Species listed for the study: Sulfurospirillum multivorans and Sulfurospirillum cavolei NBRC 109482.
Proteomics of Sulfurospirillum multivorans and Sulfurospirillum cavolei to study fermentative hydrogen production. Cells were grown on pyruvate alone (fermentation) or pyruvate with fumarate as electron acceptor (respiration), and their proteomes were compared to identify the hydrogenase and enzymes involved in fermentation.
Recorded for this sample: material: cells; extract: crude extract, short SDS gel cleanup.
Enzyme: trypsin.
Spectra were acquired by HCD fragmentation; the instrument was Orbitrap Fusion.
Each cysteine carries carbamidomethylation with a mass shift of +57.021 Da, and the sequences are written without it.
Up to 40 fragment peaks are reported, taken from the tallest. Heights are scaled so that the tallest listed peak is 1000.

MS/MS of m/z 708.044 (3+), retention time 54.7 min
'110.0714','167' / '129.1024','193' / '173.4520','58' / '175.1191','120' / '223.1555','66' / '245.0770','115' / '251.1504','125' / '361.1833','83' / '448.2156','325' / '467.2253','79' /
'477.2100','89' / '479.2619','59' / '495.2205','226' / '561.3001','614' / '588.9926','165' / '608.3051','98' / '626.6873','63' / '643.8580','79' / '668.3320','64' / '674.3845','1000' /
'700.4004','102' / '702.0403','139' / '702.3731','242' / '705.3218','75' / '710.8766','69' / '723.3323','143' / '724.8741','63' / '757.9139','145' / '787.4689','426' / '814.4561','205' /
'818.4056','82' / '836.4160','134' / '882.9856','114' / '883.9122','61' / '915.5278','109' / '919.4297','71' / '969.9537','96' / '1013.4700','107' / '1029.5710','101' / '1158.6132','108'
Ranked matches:
1. EDIHIDLKENQIIISGER (confidence 0.70)
2. EDIHIDLKENQLIISGER (confidence 0.30)
Peak labels, taking the likeliest candidate:
- y(6), 674.3845
- y(5), 561.3001
- y(7), 787.4689
- y(4), 448.2156
- prec-NH3+++, 702.3731
- b(4), 495.2205
- y(14)++, 814.4561
- immonium H, 110.0714
- y(15)+++, 588.9926
- y(13)++, 757.9139
- b(6), 723.3323
- prec-H2O+++, 702.0403
- b(7), 836.4160
- IH internal, 251.1504
- y(1), 175.1191
- b(2), 245.0770
- y(15)++, 882.9856
- y(8), 915.5278
- y(10), 1158.6132
- y(12)++, 700.4004
- y(9), 1029.5710
- b(5), 608.3051
- b(4)-H2O, 477.2100
- y(3), 361.1833
- b(7)-H2O, 818.4056
- a(4), 467.2253
- y(11)++, 643.8580
- b(6)-H2O, 705.3218
- IH-CO internal, 223.1555
- b(11)++, 668.3320
- b(12)++, 724.8741
- y(16)+++, 626.6873
- DIHI internal, 479.2619